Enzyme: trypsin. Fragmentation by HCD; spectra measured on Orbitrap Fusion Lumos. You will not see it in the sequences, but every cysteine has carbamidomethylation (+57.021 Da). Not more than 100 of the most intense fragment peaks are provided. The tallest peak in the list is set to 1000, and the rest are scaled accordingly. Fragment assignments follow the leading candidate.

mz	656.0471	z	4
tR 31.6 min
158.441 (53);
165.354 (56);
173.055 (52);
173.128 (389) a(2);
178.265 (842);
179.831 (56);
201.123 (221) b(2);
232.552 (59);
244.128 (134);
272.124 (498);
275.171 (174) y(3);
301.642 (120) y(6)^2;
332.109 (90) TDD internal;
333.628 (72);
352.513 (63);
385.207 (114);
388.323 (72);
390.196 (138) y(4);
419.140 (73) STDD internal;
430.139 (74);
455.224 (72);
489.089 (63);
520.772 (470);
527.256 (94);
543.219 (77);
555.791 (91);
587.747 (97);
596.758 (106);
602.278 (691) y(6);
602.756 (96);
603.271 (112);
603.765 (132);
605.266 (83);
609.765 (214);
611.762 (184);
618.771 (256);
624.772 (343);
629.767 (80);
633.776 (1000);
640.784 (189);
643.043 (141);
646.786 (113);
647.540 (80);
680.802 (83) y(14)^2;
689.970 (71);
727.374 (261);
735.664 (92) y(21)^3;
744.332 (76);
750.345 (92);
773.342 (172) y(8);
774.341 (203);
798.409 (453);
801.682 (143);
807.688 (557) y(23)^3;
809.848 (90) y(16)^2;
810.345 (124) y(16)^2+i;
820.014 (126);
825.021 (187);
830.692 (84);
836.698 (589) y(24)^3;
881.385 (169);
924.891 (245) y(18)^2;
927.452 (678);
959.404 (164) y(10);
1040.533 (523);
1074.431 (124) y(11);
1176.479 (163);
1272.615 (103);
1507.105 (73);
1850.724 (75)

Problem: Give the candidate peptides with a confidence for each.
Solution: LSTDDLKTEEEGKTDGEGNPDDGAK
Certainty: 0.99

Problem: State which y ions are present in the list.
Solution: y3, y4, y6, y8, y10, y11, y14, y16, y18, y21, y23 and y24.

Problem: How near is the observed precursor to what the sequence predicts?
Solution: The calculated m/z is 656.0479, so the error is -1.2 ppm.

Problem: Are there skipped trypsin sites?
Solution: 2: after K7 and K13.

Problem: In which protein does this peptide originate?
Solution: Sodium channel regulatory subunit beta-2 (SCN2B, A0A096N7S3, Papio anubis), residues 191 to 215.